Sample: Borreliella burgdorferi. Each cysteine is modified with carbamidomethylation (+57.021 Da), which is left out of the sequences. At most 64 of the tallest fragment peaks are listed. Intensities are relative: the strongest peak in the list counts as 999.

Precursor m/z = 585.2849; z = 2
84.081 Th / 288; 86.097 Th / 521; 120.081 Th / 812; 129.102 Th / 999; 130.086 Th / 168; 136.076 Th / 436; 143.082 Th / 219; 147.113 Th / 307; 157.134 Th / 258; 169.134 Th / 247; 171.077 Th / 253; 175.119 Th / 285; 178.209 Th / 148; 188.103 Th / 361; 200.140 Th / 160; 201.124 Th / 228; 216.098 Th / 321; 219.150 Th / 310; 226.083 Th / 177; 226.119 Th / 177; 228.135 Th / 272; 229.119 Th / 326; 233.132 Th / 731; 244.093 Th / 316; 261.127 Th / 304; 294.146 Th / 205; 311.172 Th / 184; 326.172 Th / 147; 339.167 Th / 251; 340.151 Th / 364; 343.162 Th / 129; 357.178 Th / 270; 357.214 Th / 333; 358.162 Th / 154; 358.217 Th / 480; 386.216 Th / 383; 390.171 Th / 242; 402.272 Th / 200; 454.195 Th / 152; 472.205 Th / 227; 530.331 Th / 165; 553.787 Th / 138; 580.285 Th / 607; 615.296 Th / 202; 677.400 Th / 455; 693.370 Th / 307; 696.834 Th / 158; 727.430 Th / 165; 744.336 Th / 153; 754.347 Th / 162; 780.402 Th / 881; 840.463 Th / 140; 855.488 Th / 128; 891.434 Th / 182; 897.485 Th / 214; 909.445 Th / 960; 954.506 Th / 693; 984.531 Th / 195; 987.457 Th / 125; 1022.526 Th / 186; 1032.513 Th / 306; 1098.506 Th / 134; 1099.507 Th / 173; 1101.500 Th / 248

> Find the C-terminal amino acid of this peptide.
Arginine, i.e. R.

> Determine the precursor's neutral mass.
A neutral mass of 1168.555 Da follows from (m/z − 1.00728) × 2.

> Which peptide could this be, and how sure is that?
M[+15.9949]LESLGSNFR - 0.99

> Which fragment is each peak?
y1 = 175.119; y5 = 580.285; y6 = 693.370; y7 = 780.402; y8 = 909.445; y9 = 1022.526; b2 = 261.127; b3 = 390.171; y8-H2O = 891.434; b3-CH4SO = 326.172; a2 = 233.132; Imm-L/I = 86.097; Imm-F = 120.081

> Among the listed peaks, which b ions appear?
b2 and b3.